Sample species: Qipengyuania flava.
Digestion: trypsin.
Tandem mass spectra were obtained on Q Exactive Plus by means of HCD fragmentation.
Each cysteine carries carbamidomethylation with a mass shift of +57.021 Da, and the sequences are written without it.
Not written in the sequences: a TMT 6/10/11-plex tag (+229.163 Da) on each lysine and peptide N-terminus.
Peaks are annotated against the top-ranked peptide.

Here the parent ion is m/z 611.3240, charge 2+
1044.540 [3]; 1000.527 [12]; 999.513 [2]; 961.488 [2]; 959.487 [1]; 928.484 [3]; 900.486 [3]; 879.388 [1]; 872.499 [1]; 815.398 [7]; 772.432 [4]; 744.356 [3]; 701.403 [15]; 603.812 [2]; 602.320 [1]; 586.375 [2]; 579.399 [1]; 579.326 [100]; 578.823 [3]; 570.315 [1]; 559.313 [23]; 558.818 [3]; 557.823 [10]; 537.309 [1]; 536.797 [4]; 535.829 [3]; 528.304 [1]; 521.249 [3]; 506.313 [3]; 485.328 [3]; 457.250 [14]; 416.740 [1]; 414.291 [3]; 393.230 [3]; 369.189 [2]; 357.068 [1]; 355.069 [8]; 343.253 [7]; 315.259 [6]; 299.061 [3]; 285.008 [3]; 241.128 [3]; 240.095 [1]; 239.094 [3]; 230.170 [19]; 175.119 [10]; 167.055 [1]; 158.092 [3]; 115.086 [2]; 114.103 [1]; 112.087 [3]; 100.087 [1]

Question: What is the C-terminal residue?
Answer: Arginine [R].

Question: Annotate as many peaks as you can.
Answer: imm. R-NH3 (112.087) | y1-NH3 (158.092) | y1 (175.119) | tag ion (230.170) | a1 (315.259) | b1 (343.253) | b2 (414.291) | y4-CH4SO (457.250) | b3 (485.328) | y4 (521.249) | p-CH4SO²⁺ (579.326) | b4 (586.375) | p-H2O²⁺ (602.320) | b5 (701.403) | y7-CH4SO (744.356) | b6 (772.432) | y8-CH4SO (815.398) | a7 (872.499) | y8 (879.388) | b7 (900.486)

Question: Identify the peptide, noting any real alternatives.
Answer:
1. IAATDAQM[Oxidation]R - 0.99

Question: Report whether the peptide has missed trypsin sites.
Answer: It has none.

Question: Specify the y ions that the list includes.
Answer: y1, y4 and y8.

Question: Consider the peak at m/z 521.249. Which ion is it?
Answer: mz=521.249; ion=y4; description=the last 4 residues (AQMR), charge 1+

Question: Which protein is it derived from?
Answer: Efflux transporter outer membrane subunit (D0Y83_04735, A0A5P6N9L7), residues 289 to 297.